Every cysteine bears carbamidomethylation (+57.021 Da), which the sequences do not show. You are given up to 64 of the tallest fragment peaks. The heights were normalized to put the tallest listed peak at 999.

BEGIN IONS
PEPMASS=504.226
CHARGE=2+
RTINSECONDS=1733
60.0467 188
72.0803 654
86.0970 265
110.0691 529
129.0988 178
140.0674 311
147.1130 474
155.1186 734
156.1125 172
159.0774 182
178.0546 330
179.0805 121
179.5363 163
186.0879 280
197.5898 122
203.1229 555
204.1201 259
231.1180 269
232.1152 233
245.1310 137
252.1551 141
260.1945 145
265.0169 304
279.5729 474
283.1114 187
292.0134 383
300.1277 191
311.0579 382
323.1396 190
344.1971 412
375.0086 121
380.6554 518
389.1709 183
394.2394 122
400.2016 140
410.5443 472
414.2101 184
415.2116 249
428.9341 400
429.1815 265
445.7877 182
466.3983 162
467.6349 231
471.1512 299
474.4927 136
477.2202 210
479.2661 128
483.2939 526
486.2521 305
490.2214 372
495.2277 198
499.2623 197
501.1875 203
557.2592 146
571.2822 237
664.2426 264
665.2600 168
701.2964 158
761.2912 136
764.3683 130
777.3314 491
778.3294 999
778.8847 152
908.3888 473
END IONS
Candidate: VMLYHQGC (prob. 95%)
Mods: only the fixed ones; Elemental formula: C43H66N12O12S2; Bond coverage: 5 of 7; Measured neutral mass: 1006.437 Da; Order not shown by the fragments: H5-G7
Fragment annotation: 72.0803 Imm-V | 203.1229 a2 | 110.0691 Imm-H | 380.6554 y6-17^2+ | 777.3314 y6 | 908.3888 y7 | 344.1971 b3 | 231.1180 b2 | 86.0970 Imm-L/I | 664.2426 y5 | 415.2116 b7^2+ | 501.1875 y4 | 495.2277 precursor-18^2+ | 414.2101 internal LYH | 389.1709 y6^2+

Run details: This sample is of Morus alba origin. Proteolysis was carried out with trypsin. MS instrument: 6550 iFunnel Q-TOF LC/MS | fragmentation: CID.